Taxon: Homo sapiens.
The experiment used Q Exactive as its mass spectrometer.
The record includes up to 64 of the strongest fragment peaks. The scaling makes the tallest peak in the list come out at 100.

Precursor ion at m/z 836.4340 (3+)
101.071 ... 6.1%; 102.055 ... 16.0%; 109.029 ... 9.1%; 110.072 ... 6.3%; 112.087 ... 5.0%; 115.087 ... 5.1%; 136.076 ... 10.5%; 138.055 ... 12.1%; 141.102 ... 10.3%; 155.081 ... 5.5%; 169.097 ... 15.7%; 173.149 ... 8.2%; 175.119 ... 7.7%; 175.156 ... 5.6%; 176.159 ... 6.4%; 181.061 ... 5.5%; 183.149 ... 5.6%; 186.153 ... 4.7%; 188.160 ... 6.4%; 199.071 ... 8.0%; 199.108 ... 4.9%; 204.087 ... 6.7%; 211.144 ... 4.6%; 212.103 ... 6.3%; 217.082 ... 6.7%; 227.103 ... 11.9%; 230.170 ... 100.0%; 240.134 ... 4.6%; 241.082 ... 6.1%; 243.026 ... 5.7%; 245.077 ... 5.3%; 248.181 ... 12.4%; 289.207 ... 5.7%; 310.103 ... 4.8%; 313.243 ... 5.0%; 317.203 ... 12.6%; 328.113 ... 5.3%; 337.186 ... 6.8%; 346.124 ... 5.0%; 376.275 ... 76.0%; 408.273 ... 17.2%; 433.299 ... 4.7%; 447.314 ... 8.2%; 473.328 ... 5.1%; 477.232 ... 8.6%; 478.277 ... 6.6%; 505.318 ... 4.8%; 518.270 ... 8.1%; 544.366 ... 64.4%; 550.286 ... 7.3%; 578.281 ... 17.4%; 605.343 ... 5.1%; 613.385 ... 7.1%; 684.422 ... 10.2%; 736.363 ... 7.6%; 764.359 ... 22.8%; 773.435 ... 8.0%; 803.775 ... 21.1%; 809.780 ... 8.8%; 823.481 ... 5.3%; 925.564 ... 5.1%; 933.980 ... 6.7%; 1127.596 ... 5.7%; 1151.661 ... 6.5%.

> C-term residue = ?
It is lysine (K).

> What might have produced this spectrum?
[TMT6plex]-SC[Carbamidomethyl]TWPLQRPELQAS[Phospho]PAK[TMT6plex] (99%)

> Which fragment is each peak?
immonium Q = 101.071, immonium E = 102.055, immonium R-NH3 = 112.087, intact tag = 230.170, a1 = 289.207, b1 = 317.203, y1 = 376.275, y2 = 447.314, b2 = 477.232, y3 = 544.366, a3 = 550.286, b3 = 578.281, y4-H3PO4 = 613.385, y5-H3PO4 = 684.422, a4 = 736.363, b4 = 764.359, parent-H3PO4+++ = 803.775, y13-H3PO4++ = 823.481, y7-H3PO4 = 925.564, y9-H3PO4 = 1151.661

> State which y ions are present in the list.
y1, y2 and y3.

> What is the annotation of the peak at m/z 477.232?
mz=477.232; ion=b2; description=the first 2 residues (SC), charge 1+

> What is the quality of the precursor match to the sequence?
The calculated m/z comes out at 836.4343, for an error of -0.3 ppm.